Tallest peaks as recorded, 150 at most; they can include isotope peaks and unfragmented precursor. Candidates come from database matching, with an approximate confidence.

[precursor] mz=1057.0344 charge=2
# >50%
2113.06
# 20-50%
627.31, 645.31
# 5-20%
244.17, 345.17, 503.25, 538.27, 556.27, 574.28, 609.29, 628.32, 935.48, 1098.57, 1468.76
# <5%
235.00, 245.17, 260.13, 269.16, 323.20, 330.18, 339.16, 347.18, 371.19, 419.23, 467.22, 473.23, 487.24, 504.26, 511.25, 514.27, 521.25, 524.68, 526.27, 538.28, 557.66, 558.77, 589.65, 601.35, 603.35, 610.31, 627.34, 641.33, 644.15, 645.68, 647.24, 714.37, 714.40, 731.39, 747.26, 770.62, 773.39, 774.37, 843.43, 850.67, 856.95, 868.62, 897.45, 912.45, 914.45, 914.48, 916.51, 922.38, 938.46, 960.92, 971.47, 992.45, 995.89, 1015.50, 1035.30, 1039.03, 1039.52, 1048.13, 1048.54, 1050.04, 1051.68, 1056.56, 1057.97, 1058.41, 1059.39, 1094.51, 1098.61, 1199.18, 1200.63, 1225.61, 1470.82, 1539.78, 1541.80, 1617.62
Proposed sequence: TAATGTAAPTATPAAQESGTIPK
Certainty: 90%
Modifications: none; Chemical formula: C89H149N25O34; Calculated mass: 2112.0699 Da; Share of listed intensity explained: 58%; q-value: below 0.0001; Species: Bos taurus
Assigned peaks: 2113.06 = precursor, 645.31 = b8, 627.31 = b8-H2O, 574.28 = b7, 628.32 = b8-H2O isotope, 1468.76 = y15, 1098.57 = y11, 556.27 = b7-H2O, 244.17 = y2, 345.17 = b4, 935.48 = y20²⁺, 503.25 = b6, 1015.50 = b12, 731.39 = y7, 914.45 = b11, 843.43 = b10, 714.37 = y7-NH3, 1539.78 = y16, 1048.54 = precursor-NH3²⁺, 371.19 = int. PTAT

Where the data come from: The sample was sourced from Bos taurus. Experimental condition: material: pool of 4 embryos; time: 8-12 cell stage. Proteolysis was carried out with trypsin. Mass spectrometer: timsTOF.